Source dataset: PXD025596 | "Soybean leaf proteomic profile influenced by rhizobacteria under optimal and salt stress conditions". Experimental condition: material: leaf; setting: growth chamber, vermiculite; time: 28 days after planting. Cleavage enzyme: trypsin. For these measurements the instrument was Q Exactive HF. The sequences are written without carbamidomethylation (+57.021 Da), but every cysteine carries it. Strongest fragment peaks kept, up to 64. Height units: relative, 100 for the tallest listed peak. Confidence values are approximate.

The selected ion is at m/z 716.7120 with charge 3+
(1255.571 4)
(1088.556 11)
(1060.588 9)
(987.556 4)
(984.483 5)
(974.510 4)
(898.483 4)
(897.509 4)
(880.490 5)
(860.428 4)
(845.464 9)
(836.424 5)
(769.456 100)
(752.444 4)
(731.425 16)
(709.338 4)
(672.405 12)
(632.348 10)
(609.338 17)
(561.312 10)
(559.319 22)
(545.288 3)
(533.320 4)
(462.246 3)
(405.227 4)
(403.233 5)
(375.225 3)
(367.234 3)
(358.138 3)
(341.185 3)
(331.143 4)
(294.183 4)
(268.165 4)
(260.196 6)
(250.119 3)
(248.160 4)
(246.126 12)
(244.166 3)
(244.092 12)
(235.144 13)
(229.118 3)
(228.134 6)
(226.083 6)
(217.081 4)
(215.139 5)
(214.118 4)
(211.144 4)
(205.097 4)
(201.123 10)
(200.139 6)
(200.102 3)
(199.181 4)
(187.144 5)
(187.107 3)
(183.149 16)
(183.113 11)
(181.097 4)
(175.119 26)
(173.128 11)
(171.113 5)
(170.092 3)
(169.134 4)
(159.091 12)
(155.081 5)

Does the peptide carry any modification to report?
No reportable modification.

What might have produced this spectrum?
{"GPLHGVAVNENYQPLGVIDR": 0.99}

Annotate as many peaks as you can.
155.081 (b2), 171.113 (int. VA), 175.119 (y1), 183.149 (int. PL-CO), 201.123 (int. ID-CO), 211.144 (int. PL), 214.118 (int. VN), 226.083 (int. NE-H2O), 228.134 (int. GVA), 229.118 (int. ID), 244.092 (int. NE), 268.165 (b3), 358.138 (int. NEN), 367.234 (int. PLGV), 403.233 (y3), 405.227 (b4), 462.246 (b5), 533.320 (a6), 559.319 (y5), 561.312 (b6), 632.348 (b7), 672.405 (y6), 731.425 (b8), 752.444 (y7-NH3), 769.456 (y7), 845.464 (b9), 880.490 (y8-NH3), 897.509 (y8), 974.510 (b10), 1060.588 (y9), 1088.556 (b11)

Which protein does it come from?
Acetyl CoA carboxylase (ACCase-A, Q42793), residues 1488 to 1507 (shared; other genes: 1).

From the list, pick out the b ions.
b2, b3, b4, b5, b6, b7, b8, b9, b10 and b11.

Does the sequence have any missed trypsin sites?
Missed sites: 0.